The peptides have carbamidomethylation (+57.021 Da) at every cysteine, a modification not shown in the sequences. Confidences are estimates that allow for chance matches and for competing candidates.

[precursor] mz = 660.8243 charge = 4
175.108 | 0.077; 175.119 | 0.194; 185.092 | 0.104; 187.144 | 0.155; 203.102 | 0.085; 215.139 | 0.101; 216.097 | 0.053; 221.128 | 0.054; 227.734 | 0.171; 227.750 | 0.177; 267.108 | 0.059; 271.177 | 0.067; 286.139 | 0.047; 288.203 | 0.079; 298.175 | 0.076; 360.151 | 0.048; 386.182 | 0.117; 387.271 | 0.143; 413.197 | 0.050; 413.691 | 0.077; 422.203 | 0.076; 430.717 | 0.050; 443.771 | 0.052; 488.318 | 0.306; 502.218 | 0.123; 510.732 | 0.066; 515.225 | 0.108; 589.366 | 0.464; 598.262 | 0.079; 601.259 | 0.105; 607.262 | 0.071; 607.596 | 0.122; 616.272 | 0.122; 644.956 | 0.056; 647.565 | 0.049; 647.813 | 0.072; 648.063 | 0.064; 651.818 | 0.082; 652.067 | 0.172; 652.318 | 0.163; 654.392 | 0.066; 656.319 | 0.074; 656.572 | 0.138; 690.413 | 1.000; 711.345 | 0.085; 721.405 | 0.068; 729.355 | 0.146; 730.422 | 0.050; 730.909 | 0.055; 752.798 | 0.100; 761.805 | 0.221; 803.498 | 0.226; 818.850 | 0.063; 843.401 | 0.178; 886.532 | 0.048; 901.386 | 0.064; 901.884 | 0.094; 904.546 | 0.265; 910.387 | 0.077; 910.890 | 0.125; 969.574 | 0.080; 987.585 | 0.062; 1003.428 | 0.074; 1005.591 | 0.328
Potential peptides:
* TFHETLNCCGSNTLTTLTTTVLR, probability 99%
Calculated monoisotopic mass: 2639.2683 Da | Cleavages seen: 16 of 22 | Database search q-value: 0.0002 | Order not shown by the fragments: T1-H3, C9-T13
Labelled peaks: int(TT-CO) (175.108), y1 (175.119), int(TT-H2O) (185.092), int(TL-CO) (187.144), int(TT) (203.102), int(TL) (215.139), int(NT) (216.097), a2 (221.128), int(HE) (267.108), y2-NH3 (271.177), y2 (288.203), int(GSNT) (360.151), b3 (386.182), y3 (387.271), b7-H2O++ (413.197), b7-NH3++ (413.691), b7++ (422.203), y8-H2O++ (443.771), y4 (488.318), b8++ (502.218), b4 (515.225), y5 (589.366), b5-H2O (598.262), b5 (616.272), prec-H2O++++ (656.319), prec-NH3++++ (656.572), y6 (690.413), b6-H2O (711.345), b6 (729.355), b13-H2O++ (752.798), b13++ (761.805), y7 (803.498), b7 (843.401), y8-H2O (886.532), y8 (904.546), b16-H2O++ (910.387), b16-NH3++ (910.890), y9-H2O (987.585), b8 (1003.428), y9 (1005.591)

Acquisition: Peptides were generated by digestion with trypsin. MS/MS fragmentation: HCD.